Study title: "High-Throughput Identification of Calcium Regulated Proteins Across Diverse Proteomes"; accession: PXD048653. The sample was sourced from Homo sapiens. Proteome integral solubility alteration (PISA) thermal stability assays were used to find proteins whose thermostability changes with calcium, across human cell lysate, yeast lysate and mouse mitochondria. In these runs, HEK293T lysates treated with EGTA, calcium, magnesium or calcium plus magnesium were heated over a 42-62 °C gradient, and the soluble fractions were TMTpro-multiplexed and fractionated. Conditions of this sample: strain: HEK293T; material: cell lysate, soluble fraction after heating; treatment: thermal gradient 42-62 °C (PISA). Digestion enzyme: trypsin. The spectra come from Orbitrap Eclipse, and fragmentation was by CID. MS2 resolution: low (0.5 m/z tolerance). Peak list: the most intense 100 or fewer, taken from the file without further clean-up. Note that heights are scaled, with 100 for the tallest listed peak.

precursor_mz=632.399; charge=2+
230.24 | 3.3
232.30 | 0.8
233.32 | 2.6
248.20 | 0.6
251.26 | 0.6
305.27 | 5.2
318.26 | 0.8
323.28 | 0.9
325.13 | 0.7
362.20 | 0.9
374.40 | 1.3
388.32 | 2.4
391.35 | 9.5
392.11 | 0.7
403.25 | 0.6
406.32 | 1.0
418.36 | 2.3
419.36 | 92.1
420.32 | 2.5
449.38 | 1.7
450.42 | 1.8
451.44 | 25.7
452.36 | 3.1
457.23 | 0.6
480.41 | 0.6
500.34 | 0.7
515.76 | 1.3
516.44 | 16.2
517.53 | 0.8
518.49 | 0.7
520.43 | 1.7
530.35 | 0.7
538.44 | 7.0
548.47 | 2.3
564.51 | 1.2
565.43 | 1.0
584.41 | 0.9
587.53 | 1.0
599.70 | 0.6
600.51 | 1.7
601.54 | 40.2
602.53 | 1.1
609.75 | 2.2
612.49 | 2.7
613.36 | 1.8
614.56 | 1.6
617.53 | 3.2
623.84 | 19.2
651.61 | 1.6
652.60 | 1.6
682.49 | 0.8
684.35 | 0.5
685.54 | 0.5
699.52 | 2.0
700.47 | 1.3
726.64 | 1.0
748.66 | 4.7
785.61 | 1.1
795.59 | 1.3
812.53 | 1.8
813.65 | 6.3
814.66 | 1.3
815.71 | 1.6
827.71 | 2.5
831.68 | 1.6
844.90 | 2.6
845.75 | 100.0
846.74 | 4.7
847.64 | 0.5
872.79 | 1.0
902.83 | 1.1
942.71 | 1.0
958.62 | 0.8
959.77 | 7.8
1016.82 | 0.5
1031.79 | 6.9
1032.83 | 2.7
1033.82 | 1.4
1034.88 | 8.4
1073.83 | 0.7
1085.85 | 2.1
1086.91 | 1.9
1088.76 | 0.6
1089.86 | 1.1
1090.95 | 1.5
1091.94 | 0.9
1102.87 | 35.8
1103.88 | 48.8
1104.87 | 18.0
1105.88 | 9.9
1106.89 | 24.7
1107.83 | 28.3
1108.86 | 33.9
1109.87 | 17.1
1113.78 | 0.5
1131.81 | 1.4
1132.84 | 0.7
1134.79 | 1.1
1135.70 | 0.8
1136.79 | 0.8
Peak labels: 391.35 a2; 419.36 b2; 420.32 b2 isotope; 451.44 y1; 452.36 y1 isotope; 516.44 b3; 517.53 b3 isotope; 623.84 parent-18^2+; 748.66 y4; 813.65 b6; 814.66 b6 isotope; 827.71 y5-18; 845.75 y5; 846.74 y5 isotope
Likeliest peptide: (+304.21)-GGPSPLK(+304.21) [leaning] / (+304.21)-GGPPSLK(+304.21) [doubtful]
The order of two neighbouring residues is in doubt.